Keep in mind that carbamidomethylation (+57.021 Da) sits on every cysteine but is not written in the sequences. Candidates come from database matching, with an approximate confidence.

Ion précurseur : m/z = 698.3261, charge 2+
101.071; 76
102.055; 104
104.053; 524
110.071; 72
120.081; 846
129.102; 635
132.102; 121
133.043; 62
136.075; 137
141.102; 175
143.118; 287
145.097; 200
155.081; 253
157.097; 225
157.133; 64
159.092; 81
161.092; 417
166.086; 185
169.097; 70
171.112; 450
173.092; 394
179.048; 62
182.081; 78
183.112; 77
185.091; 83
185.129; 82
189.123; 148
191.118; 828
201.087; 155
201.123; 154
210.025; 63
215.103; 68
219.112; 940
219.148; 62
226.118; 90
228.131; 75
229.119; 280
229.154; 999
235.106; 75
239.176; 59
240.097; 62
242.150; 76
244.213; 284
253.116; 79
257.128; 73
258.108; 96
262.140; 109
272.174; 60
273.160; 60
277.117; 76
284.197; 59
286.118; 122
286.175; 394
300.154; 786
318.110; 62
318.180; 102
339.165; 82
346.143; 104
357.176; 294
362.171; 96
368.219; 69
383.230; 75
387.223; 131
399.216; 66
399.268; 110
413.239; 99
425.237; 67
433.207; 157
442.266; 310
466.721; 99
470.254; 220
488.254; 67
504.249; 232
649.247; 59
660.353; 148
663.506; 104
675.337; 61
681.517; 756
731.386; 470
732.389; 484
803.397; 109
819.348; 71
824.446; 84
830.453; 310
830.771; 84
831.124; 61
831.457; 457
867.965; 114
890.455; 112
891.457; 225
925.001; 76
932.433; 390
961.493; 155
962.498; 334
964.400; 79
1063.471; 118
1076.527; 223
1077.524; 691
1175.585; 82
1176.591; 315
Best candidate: VALDFEQEMATAA (prob. 0.98)
Mods: none
Chemical formula: C60H94N14O22S
Theoretical neutral mass: 1394.6388 Da
Error: -0.8 ppm
Bond coverage: 8 of 12
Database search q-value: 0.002
Termini: one end was not made by the enzyme
Order not shown by the fragments: V1-A2, D4-E6
Annotation: 161.092 (y2) | 262.140 (y3) | 171.112 (b2) | 284.197 (b3) | 675.337 (b6) | 803.397 (b7) | 932.433 (b8) | 1063.471 (b9) | 143.118 (a2) | 101.071 (imm Q) | 102.055 (imm E) | 104.053 (imm M) | 120.081 (imm F)

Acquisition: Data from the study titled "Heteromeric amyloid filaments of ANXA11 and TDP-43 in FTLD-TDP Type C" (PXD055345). The biological source of the sample is Homo sapiens. Conditions of this sample: material: prefrontal cortex, sarkosyl-insoluble filament extract; clinical group: FTLD-TDP type C; extract: sarkosyl-insoluble, chymotrypsin digest; fraction: 2. The proteins were cleaved with chymotrypsin. The spectra come from Q Exactive Plus, and fragmentation was by HCD.